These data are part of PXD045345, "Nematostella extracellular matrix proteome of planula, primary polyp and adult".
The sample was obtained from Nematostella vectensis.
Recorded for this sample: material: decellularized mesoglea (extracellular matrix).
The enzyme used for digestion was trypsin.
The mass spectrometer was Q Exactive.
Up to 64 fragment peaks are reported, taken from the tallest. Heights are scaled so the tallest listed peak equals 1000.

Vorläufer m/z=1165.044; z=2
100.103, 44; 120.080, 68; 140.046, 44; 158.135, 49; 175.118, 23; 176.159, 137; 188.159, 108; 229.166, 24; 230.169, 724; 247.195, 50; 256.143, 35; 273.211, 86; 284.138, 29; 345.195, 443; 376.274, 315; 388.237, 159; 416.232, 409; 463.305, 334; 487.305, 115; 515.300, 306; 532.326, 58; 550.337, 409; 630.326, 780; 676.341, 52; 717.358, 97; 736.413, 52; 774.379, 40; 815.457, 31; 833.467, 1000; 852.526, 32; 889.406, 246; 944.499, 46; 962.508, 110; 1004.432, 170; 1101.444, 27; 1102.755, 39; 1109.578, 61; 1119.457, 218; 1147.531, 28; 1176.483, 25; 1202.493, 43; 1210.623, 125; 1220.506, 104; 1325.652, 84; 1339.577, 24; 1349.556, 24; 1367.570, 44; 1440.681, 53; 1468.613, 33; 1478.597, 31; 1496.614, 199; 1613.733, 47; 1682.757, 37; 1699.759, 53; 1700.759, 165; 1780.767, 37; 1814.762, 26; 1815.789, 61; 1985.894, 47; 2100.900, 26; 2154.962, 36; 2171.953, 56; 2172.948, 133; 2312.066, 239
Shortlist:
#1 [TMT6plex]-DAVDSGDDDTFEPWSSK[TMT6plex] (confident)
Mods: a TMT 6/10/11-plex tag on the N-terminus and a TMT 6/10/11-plex tag on K17
Theoretical neutral mass: 2328.0799 Da
Share of listed intensity explained: 81%
Bond coverage: 16 of 16
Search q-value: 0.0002
Organism: Nematostella vectensis
Observed mass: 2328.073 Da
Stretches of unproven order: none
Peaks accounted for:
ion	m/z
y5	833.467
b4	630.326
cleaved tag	230.169
b1	345.195
y3	550.337
b2	416.232
y2	463.305
y1	376.274
b3	515.300
b7	889.406
b9	1119.457
b12	1496.614
b8	1004.432
a2	388.237
y8	1210.623
a3	487.305
y6	962.508
b10	1220.506
b5	717.358
y9	1325.652
Imm-F	120.080
y7	1109.578
y3-H2O	532.326
y13	1699.759
y10	1440.681
y4	736.413
y6-H2O	944.499
b11	1367.570
b10-H2O	1202.493
b6	774.379
PW-CO internal	256.143
a12	1468.613
b12-H2O	1478.597
y5-H2O	815.457
PW internal	284.138
b9-H2O	1101.444
b11-H2O	1349.556
a11	1339.577